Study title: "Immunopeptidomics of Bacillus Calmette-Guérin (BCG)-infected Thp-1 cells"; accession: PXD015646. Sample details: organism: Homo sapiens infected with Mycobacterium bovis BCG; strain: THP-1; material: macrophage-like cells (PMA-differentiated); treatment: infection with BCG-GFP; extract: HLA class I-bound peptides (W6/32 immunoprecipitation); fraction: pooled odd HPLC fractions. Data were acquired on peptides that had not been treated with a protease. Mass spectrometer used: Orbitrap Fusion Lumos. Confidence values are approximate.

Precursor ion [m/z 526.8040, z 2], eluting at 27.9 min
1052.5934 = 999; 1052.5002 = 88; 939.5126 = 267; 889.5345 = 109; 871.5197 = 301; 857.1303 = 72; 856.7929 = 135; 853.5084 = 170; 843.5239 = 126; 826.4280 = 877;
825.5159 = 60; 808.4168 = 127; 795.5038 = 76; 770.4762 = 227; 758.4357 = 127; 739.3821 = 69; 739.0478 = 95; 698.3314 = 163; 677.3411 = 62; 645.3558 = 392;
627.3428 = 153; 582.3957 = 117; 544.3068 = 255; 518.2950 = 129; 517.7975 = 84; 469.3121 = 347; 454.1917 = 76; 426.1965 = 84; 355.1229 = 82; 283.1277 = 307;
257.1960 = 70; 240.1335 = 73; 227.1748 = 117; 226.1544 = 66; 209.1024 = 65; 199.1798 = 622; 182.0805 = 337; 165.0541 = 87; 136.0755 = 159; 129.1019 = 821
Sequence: LIKKDTATY - 99%
Molecular formula: C48H81N11O15
Precursor error: +2.0 ppm
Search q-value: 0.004
Residues the ladder does not order: K4-A7
Matched peaks:
Imm-Y: 136.0755
y1: 182.0805
a2: 199.1798
b2: 227.1748
int(KK): 257.1960
y2: 283.1277
precursor-H2O^2+: 517.7975
y6: 698.3314
b7: 770.4762
y7-H2O: 808.4168
y7: 826.4280
a8: 843.5239
b8-H2O: 853.5084
b8: 871.5197
y8: 939.5126
precursor: 1052.5934